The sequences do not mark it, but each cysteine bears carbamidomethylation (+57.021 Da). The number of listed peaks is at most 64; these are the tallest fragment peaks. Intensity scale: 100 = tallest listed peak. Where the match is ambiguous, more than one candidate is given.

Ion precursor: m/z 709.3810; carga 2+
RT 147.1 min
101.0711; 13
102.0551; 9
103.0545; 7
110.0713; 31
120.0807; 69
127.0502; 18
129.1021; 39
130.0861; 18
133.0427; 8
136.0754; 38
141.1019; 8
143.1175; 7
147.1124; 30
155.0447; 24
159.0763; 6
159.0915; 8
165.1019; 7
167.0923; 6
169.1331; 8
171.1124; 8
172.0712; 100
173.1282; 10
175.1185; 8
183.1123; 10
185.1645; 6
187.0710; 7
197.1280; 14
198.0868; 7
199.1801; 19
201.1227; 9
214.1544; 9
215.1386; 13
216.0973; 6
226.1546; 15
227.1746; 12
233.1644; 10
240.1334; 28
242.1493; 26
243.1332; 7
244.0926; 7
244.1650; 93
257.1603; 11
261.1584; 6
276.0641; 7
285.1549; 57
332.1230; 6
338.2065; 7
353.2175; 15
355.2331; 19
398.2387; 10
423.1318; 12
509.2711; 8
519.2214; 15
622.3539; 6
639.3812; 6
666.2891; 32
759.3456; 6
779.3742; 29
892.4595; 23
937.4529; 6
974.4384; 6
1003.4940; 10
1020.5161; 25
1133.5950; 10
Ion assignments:
172.0712,b2+
244.1650,y2+
120.0807,imm. F
285.1549,b3+
129.1021,y1-H2O+
666.2891,y5+
147.1124,y1+
779.3742,y6+
242.1493,int(LQ)
1020.5161,y8+
155.0447,b2-NH3+
892.4595,y7+
199.1801,int(LL-CO)
355.2331,int(LLQ)
130.0861,y1-NH3+
519.2214,y4+
226.1546,y2-H2O+
101.0711,imm. Q
227.1746,int(LL)
423.1318,int(FCD)
257.1603,a3+
1133.5950,y9+
398.2387,b4+
233.1644,int(LF-CO)
1003.4940,y8-NH3+
214.1544,int(LQ-CO)
509.2711,b5-NH3+
133.0427,imm. C(cam)
276.0641,int(CD)
261.1584,int(LF)
622.3539,b6-NH3+
639.3812,b6+
Likeliest peptide: GNLLQLLFCDPK, very strong
PTMs: only the fixed ones | Molecular formula: C64H104N16O18S | Error: +2.8 ppm | Explained intensity: 69% | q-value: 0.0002 | Protein match: Bm4766 (bma-teg-4, A0A0J9Y9F1) | Observed mass: 1416.747 Da | Order not shown by the fragments: G1-N2, C9-D10

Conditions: Species sampled: Brugia malayi. Conditions of this sample: material: microfilariae; time: microfilariae; treatment: PNGase F deglycosylation in 18O water; extract: total tryptic peptides (no enrichment). Protease used: trypsin. Run on Q Exactive, fragmented with HCD.